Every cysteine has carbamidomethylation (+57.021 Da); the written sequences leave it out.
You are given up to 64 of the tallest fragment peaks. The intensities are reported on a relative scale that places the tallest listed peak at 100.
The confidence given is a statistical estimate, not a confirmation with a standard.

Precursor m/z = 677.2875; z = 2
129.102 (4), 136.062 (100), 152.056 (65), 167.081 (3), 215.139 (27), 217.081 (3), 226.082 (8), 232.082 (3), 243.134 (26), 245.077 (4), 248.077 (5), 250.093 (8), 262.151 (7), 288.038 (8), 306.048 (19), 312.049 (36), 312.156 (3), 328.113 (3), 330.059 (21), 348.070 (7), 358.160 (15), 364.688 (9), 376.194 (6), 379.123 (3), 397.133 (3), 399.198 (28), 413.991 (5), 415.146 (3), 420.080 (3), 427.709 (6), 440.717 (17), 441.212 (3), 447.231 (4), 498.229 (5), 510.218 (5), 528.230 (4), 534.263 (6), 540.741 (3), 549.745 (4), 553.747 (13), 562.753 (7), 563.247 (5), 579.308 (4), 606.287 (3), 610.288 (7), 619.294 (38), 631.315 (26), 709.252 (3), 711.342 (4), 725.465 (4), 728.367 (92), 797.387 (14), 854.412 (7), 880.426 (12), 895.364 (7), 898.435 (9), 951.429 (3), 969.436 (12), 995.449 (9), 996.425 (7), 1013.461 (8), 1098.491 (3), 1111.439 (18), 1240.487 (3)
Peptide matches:
  IEDTS(+79.97)PPSANSR - 0.99
Modified residues: phosphorylation on S5
Formula: C51H85N16O25P
Mass error: -0.4 ppm
Intensity explained: 39%
Observed mass: 1352.560 Da
Order taken from the database: S11-R12
Ion assignments:
  262.151 y(2)
  376.194 y(3)
  447.231 y(4)
  534.263 y(5)
  631.315 y(6)
  728.367 y(7)
  364.688 y(7)^2
  895.364 y(8)
  1111.439 y(10)
  1240.487 y(11)
  243.134 b(2)
  358.160 b(3)
  711.342 y(7)-NH3
  797.387 y(8)-H3PO4
  399.198 y(8)-H3PO4^2
  898.435 y(9)-H3PO4
  1013.461 y(10)-H3PO4
  528.230 b(5)-H3PO4
  215.139 a(2)
  217.081 DT internal
  245.077 ED internal

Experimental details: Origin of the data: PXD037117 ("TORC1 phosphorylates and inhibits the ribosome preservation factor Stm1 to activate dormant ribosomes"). Species listed for the study: Saccharomyces cerevisiae and Homo sapiens. These spectra were measured on Orbitrap Fusion Lumos.